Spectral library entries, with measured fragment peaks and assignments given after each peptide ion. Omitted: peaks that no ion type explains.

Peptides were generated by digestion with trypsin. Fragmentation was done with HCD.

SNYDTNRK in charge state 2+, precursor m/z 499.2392
84.080/42% = K-NH3 immonium
129.101/100% = y1-H2O+
130.086/18% = y1-NH3+
136.075/21% = Y immonium
147.111/86% = y1+
202.080/31% = b2+
303.211/23% = y2+
308.160/9% = y5-H2O++
398.700/13% = y6++
518.298/19% = y4+
633.322/25% = y5+
796.383/33% = y6+
Estimated confidence: 95%

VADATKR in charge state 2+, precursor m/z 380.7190
72.080/28% = V immonium
84.081/13% = K-NH3 immonium
112.086/10% = R-NH3 immonium
143.117/28% = a2+
158.092/26% = y1-NH3+
171.112/22% = b2+
175.118/100% = y1+
238.153/14% = y4++
286.141/9% = b3+
295.665/18% = y5++
331.184/35% = y6++
404.262/10% = y3+
475.297/43% = y4+
590.324/60% = y5+
661.361/59% = y6+
Estimated confidence: 90%

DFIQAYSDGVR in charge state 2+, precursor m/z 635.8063
120.080/12% = F immonium
136.074/32% = Y immonium
175.118/30% = y1+
235.108/52% = a2+
263.103/74% = b2+
331.213/38% = y3+
533.263/22% = y5+
558.259/47% = b5-NH3+
696.324/61% = y6+
767.365/79% = y7+
895.428/100% = y8+
Estimated confidence: 99%

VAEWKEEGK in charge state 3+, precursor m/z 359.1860
84.044/11% = E-H2O immonium
84.080/56% = K-NH3 immonium
102.054/12% = E immonium
129.101/100% = y1-H2O+
130.085/42% = y1-NH3+
143.117/18% = a2+
147.112/67% = y1+
159.091/32% = W immonium
171.112/14% = b2+
186.123/13% = y2-H2O+
204.133/33% = y2+
315.168/8% = y3-H2O+
333.177/7% = y3+
388.700/9% = y6++
444.212/29% = y4-H2O+
462.219/21% = y4+
572.298/9% = y5-H2O+
590.312/21% = y5+
776.393/16% = y6+
Estimated confidence: 99%